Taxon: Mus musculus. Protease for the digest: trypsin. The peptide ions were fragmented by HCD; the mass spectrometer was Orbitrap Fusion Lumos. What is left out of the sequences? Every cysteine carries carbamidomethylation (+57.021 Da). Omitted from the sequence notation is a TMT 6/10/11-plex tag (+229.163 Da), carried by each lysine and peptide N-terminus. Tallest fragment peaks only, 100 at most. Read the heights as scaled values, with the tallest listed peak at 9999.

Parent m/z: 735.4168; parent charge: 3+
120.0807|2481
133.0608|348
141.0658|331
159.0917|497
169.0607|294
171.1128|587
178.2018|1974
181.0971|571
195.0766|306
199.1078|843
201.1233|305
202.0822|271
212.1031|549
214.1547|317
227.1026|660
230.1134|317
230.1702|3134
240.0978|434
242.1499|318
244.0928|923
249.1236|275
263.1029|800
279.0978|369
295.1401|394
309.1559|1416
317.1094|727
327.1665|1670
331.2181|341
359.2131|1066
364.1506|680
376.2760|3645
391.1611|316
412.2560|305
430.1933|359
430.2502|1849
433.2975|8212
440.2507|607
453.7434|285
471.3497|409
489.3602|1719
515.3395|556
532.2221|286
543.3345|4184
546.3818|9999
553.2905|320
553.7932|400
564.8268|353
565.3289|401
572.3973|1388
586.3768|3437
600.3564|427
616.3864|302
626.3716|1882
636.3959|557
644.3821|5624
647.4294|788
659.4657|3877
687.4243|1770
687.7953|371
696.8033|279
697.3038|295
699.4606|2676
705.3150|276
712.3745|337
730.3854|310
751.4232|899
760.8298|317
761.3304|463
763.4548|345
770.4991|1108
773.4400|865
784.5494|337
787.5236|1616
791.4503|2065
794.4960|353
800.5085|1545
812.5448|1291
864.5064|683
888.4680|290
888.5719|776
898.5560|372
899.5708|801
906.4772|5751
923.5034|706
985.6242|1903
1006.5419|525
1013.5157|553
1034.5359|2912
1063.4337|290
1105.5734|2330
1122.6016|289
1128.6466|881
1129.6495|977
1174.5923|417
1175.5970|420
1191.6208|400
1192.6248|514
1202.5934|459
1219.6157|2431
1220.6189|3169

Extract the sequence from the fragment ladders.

Neutral mass 2203.229 Da (precursor m/z 735.4168, 3+).

y ladder, starting at 19.018 for water plus a proton, read from the C-terminus:
y1 376.2760: +357.2582 = K(+229.16)
y2 433.2975: +57.0215 = G
y3 546.3818: +113.0843 = L/I
y4 659.4657: +113.0839 = L/I
y5 787.5236: +128.0579 = Q
y6 888.5719: +101.0483 = T
y7 985.6242: +97.0523 = P
The gap from the last y ion to the whole peptide (MH+) is 1218.61, which corresponds to a gap (residues unknown)

The b ions, taken from the N-terminus, build up from a proton (1.007):
b1 359.2131: +358.2058 = E with the terminal +229.16
b2 430.2502: +71.0371 = A
b3 543.3345: +113.0843 = L/I
b4 644.3821: +101.0476 = T
b5 791.4503: +147.0682 = F
b6 906.4772: +115.0269 = D
b7 1034.5359: +128.0587 = Q
b8 1105.5734: +71.0375 = A
b9 1219.6157: +114.0423 = N

The assignment is EALTFDQANPTQILGK, and calculation gives its mass as 2203.225 Da. Telling L from I takes more than these masses.

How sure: near certain
Peak annotations: 376.28 y1; 433.30 y2; 546.38 y3; 659.47 y4; 787.52 y5; 888.57 y6; 985.62 y7; 359.21 b1; 430.25 b2; 543.33 b3; 644.38 b4; 791.45 b5; 906.48 b6; 1034.54 b7; 1105.57 b8; 1219.62 b9; 770.50 y5-NH3; 626.37 b4-H2O; 773.44 b5-H2O; 888.47 b6-H2O; 1202.59 b9-NH3; 331.22 a1; 515.34 a3; 616.39 a4; 763.45 a5; 1006.54 a7; 1191.62 a9; 171.11 int(LG); 181.10 int(PT-H2O); 199.11 int(PT); 212.10 int(NP); 214.15 int(QI-CO); 230.11 int(TQ); 242.15 int(QI); 244.09 int(DQ); 249.12 int(TF); 263.10 int(FD); 309.16 int(PTQ-H2O); 327.17 int(PTQ); 364.15 int(TFD); 391.16 int(FDQ); 412.26 int(QILG); 440.25 int(PTQI); 120.08 immonium F; 230.17 cleaved tag; 1192.62 a9 iso1; 1220.62 b9 iso1